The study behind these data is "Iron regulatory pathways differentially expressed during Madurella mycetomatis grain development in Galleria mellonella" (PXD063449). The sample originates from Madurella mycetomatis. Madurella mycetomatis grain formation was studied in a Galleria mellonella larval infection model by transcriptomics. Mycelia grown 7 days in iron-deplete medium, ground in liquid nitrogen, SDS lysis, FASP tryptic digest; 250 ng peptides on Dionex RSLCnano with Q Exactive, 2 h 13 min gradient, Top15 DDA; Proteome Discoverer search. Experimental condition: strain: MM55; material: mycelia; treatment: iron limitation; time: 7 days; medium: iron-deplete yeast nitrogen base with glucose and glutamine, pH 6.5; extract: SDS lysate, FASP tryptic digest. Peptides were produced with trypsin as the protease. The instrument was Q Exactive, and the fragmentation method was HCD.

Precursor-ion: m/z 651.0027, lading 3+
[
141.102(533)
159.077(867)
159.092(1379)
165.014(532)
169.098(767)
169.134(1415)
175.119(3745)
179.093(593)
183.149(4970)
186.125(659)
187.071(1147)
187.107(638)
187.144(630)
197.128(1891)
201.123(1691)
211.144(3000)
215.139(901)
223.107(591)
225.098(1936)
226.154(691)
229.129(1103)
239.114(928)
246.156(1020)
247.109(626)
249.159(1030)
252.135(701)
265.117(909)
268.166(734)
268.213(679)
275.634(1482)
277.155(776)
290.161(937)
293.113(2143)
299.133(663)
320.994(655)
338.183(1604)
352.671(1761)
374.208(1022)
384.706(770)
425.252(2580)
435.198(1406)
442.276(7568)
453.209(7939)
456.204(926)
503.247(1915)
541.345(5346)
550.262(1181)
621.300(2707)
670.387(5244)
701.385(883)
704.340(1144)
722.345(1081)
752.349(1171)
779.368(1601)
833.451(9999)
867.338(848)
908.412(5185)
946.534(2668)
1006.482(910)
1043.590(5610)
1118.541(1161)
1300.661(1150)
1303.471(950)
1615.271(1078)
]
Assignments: 175.119 y1 +R | 246.156 y2 +A | 442.276 y4 +PV | 541.345 y5 +V | 670.387 y6 +E | 833.451 y7 +Y | 946.534 y8 +L | 1043.590 y9 +P | 225.098 b2 +HS | 338.183 b3 +I | 453.209 b4 +D | 550.262 b5 +P | 275.634 b5 2+ | 621.300 b6 +A | 722.345 b7 +T | 779.368 b8 +G | 908.412 b9 +E | 1118.541 b11 +PL | 229.129 y2-NH3 | 425.252 y4-NH3 | 435.198 b4-H2O | 704.340 b7-H2O | 352.671 b7-H2O 2+ | 141.102 int. PA-CO | 159.077 int. TG | 169.098 int. PA | 169.134 int. VP-CO | 183.149 int. PL-CO | 187.071 int. GE | 197.128 int. VP | 201.123 int. SI | 211.144 int. PL | 249.159 int. LY-CO | 265.117 int. YE-CO | 268.166 int. PVA | 277.155 int. LY | 293.113 int. YE | 374.208 int. PLY | 503.247 int. EPLY
Top hit: HSIDPATGEPLYEVPVAR, probability 99%
Formula: C87H135N23O28
Error: +0.8 ppm
Explained intensity: 83%
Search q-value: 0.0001